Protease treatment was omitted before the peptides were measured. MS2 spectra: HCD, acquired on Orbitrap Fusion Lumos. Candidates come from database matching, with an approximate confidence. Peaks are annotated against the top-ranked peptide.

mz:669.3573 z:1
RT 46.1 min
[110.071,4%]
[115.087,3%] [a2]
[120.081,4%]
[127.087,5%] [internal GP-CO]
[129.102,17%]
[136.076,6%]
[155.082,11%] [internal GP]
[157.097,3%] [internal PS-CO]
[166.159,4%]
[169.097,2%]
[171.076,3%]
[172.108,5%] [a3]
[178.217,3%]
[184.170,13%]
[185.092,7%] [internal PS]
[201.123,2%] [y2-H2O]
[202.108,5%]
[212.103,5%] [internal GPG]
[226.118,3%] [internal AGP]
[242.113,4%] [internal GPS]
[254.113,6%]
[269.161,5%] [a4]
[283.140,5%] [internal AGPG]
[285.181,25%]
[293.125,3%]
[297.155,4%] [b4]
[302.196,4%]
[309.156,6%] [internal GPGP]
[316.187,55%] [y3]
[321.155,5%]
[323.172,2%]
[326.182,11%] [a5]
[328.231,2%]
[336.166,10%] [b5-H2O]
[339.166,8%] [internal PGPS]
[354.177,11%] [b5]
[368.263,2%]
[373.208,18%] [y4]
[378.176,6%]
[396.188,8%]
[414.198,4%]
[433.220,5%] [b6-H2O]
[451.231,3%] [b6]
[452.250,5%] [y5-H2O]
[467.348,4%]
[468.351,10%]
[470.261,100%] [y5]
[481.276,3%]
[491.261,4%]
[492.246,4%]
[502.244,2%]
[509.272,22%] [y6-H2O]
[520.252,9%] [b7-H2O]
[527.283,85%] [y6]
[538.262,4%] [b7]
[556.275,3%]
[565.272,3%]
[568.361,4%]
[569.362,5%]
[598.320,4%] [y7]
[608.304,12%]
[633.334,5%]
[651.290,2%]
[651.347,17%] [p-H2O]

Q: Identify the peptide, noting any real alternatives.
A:
  AAGPGPSL, probability 99%

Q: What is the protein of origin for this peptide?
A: Insulin-like growth factor-binding protein 4 (IGFBP4, P22692), residues 13 to 20.